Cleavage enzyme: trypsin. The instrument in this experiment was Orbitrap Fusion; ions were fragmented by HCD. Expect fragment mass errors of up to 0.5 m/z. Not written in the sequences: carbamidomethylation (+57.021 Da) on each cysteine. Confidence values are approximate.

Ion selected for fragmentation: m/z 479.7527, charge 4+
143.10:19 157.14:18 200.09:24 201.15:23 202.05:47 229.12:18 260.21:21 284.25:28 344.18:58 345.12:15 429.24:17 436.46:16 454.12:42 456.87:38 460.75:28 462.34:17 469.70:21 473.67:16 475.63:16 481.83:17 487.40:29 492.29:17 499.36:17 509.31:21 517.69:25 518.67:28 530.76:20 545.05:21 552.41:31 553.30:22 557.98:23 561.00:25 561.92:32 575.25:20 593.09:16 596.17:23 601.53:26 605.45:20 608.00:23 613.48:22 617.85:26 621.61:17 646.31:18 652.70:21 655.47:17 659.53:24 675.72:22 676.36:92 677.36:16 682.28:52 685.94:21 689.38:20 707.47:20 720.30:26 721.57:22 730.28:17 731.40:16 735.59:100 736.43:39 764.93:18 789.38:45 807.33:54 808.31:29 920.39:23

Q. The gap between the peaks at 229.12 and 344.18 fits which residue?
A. The match is aspartate (D): gap 115.06, residue mass 115.03.

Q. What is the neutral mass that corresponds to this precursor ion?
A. The expression (m/z − 1.00728) × 4 evaluates to 1914.982 Da.

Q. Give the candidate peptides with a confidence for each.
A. LDDLPGALSNLSDLHAHK
Probability correct: 99%

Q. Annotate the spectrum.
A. y2 at 284.25, y4 at 492.29, y5 at 605.45, y6 at 720.30, y7 at 807.33, y8 at 920.39, y9(2+) at 517.69, y11(2+) at 617.85, y14(2+) at 730.28, b2 at 229.12, b3 at 344.18, b7 at 682.28, y7 13C at 808.31

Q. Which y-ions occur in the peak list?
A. y2, y4, y5, y6, y7, y8, y9, y11 and y14.

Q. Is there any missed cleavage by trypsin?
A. Missed sites: 0.

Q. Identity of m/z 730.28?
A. m/z 730.28 represents y14(2+), namely the last 14 residues (PGALSNLSDLHAHK), charge 2+.